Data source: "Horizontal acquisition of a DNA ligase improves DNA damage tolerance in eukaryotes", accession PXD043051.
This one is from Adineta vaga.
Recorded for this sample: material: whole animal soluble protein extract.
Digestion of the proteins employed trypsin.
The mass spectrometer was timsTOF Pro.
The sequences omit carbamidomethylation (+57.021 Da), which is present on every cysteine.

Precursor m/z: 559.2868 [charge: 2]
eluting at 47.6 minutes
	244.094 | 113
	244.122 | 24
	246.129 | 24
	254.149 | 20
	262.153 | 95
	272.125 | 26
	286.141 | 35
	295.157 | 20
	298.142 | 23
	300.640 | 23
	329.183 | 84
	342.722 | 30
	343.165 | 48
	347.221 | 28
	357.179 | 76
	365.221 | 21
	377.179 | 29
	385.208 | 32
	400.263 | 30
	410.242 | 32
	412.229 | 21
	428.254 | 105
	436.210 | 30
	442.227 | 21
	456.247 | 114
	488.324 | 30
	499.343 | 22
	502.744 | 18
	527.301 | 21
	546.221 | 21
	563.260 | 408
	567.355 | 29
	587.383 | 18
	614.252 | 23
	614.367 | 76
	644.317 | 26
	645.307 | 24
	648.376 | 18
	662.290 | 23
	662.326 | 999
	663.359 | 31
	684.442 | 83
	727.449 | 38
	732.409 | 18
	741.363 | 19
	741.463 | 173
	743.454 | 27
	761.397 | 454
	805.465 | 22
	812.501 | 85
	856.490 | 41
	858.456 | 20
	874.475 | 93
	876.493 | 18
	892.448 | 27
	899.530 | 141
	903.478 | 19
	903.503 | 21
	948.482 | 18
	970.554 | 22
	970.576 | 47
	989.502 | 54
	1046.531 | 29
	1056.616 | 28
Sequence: AGDLVVWDSR (99%)
Mods: none
Calculated monoisotopic mass: 1116.5564 Da
Precursor error: +2.4 ppm
Explained intensity: 63%
Cleavages seen: 8 of 9
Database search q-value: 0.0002
Measured neutral mass: 1116.559 Da
Peak labels:
- 662.326: y5
- 761.397: y6
- 563.260: y4
- 456.247: b5
- 244.094: b3
- 428.254: a5
- 262.153: y2
- 874.475: y7
- 329.183: a4
- 357.179: b4
- 989.502: y8
- 286.141: internal-GDL
- 385.208: internal-GDLV
- 377.179: y3
- 1046.531: y9
- 644.317: y5-H2O
- 645.307: y5-NH3
Further peaks fit a co-eluting peptide: FASAGPVLSIR, 2+, precursor 559.32. Ions: y4 488.324, y6 684.442, y7 741.463, y8 812.501, y9 899.530, y10 970.576